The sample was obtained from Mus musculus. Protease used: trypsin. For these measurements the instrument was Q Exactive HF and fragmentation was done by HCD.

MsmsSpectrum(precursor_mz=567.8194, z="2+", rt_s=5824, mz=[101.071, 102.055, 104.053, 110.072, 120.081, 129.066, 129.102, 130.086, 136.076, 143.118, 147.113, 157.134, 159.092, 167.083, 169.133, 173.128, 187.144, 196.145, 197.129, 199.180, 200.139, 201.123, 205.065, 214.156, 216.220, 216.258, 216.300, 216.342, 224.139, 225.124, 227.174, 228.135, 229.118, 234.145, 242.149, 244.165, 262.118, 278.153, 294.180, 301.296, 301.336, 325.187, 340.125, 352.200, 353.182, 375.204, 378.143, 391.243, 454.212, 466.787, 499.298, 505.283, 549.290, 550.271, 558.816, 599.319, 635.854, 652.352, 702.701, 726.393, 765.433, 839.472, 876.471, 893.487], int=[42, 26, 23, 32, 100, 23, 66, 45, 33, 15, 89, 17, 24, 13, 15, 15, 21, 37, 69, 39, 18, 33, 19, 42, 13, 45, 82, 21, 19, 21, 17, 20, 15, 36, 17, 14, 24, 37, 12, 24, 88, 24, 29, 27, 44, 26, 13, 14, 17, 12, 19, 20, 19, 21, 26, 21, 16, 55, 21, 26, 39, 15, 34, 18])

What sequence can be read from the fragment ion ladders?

The neutral mass calculated from the precursor m/z 567.8194 and charge 2+ is 1133.624 Da.

Reading the y ions from the C-terminus, with water plus a proton (19.018) as the start:
y1 147.113: +128.095 = K
y2 278.153: +131.040 = M
y3 391.243: +113.090 = L/I
y4 505.283: +114.040 = N
y5 652.352: +147.069 = F
y6 765.433: +113.081 = L/I
y7 893.487: +128.054 = Q
Intact peptide (MH+) less the final y ion: 241.14 = perhaps L/I + Q (order unknown)

Together the steps give <gap 241.14>QLFNLMK, with each open stretch written as its mass. Any L could be I.

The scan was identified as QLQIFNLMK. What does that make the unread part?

241.14: QL, 241.143 by calculation
The peptide's calculated mass is 1133.627 Da.

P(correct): 0.99
Ion assignments: 101.07 a(1)+, 104.05 immonium M, 120.08 immonium F, 129.10 y(1)-H2O+, 130.09 y(1)-NH3+, 147.11 y(1)+, 214.16 a(2)+, 224.14 b(2)-H2O+, 225.12 b(2)-NH3+, 242.15 b(2)+, 278.15 y(2)+, 352.20 b(3)-H2O+, 353.18 b(3)-NH3+, 375.20 internal IFN, 391.24 y(3)+, 505.28 y(4)+, 558.82 p-H2O++, 652.35 y(5)+, 726.39 b(6)-H2O+, 765.43 y(6)+, 839.47 b(7)-H2O+, 876.47 y(7)-NH3+, 893.49 y(7)+